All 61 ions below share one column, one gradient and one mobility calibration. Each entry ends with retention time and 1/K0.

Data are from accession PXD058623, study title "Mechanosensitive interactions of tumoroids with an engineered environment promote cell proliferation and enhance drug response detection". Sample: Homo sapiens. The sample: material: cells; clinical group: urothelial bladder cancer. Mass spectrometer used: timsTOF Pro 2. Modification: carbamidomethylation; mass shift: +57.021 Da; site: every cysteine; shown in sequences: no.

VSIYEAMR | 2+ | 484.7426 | 22.5 min | 0.802
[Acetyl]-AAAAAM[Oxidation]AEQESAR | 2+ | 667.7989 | 17.2 min | 0.953
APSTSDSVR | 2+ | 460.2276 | 5.3 min | 0.758
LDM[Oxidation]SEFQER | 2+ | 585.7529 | 14.5 min | 0.866
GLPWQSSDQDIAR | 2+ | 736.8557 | 26.4 min | 0.980
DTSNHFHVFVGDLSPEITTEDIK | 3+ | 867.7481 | 33.6 min | 0.953
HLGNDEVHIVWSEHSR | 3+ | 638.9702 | 18.6 min | 0.874
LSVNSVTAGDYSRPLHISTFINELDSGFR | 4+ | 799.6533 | 40.0 min | 0.931
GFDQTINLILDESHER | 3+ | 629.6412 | 37.8 min | 0.867
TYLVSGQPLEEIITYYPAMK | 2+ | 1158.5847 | 42.0 min | 1.238
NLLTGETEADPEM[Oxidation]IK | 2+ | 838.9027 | 24.0 min | 1.033
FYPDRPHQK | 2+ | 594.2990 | 7.0 min | 0.877
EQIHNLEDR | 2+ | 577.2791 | 8.9 min | 0.859
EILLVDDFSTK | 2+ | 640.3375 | 34.2 min | 0.894
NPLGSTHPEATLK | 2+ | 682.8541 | 13.4 min | 0.952
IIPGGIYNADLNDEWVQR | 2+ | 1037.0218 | 34.5 min | 1.153
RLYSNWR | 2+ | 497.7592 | 12.9 min | 0.825
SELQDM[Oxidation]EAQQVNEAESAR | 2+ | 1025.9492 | 16.7 min | 1.109
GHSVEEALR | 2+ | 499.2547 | 9.7 min | 0.818
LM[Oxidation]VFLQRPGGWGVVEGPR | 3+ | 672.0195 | 32.8 min | 0.878
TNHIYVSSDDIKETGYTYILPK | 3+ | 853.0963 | 27.9 min | 1.059
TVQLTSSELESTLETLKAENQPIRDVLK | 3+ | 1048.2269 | 38.8 min | 1.092
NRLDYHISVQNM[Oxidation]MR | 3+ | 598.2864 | 19.1 min | 0.805
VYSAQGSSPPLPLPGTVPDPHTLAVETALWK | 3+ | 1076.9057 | 41.1 min | 1.059
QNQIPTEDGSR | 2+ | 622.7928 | 9.3 min | 0.858
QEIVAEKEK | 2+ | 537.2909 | 6.2 min | 0.819
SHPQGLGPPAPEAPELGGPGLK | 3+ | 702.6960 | 24.6 min | 0.840
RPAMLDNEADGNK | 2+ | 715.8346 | 9.5 min | 0.937
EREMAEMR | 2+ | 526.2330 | 7.5 min | 0.820
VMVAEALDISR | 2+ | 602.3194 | 28.4 min | 0.903
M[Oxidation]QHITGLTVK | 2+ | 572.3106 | 12.8 min | 0.880
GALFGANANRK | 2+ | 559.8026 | 11.3 min | 0.879
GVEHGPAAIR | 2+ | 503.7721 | 8.2 min | 0.796
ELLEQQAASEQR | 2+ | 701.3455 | 14.1 min | 0.928
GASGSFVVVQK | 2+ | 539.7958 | 17.3 min | 0.862
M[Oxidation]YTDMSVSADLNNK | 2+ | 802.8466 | 20.9 min | 0.999
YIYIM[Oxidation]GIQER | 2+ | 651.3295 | 25.7 min | 0.926
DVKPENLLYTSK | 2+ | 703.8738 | 22.3 min | 0.964
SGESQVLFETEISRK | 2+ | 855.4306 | 23.7 min | 1.075
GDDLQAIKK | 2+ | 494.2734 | 9.5 min | 0.815
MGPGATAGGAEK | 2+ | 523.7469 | 7.0 min | 0.793
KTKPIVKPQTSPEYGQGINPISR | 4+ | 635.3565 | 16.0 min | 0.865
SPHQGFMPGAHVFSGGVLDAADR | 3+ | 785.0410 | 27.7 min | 0.914
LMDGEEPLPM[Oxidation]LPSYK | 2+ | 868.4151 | 32.0 min | 1.079
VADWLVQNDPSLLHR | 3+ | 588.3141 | 31.1 min | 0.825
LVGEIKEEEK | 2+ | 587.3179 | 10.0 min | 0.890
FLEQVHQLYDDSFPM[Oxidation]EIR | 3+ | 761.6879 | 34.6 min | 0.883
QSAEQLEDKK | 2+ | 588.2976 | 5.7 min | 0.874
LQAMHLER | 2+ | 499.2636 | 12.9 min | 0.837
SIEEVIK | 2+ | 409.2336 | 17.3 min | 0.779
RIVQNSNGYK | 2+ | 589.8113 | 5.8 min | 0.862
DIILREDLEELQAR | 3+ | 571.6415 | 33.3 min | 0.818
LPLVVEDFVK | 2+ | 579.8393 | 37.9 min | 0.879
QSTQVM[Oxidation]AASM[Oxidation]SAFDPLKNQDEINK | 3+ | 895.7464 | 23.5 min | 0.964
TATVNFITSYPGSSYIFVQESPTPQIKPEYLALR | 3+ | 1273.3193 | 40.7 min | 1.186
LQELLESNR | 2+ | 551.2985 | 18.1 min | 0.864
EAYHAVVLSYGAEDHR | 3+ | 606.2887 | 17.8 min | 0.870
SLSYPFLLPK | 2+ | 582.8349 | 36.6 min | 0.867
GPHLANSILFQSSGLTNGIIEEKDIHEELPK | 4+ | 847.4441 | 34.0 min | 1.036
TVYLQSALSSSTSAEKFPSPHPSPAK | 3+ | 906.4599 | 24.4 min | 1.059
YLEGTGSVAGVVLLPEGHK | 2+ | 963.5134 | 30.8 min | 1.227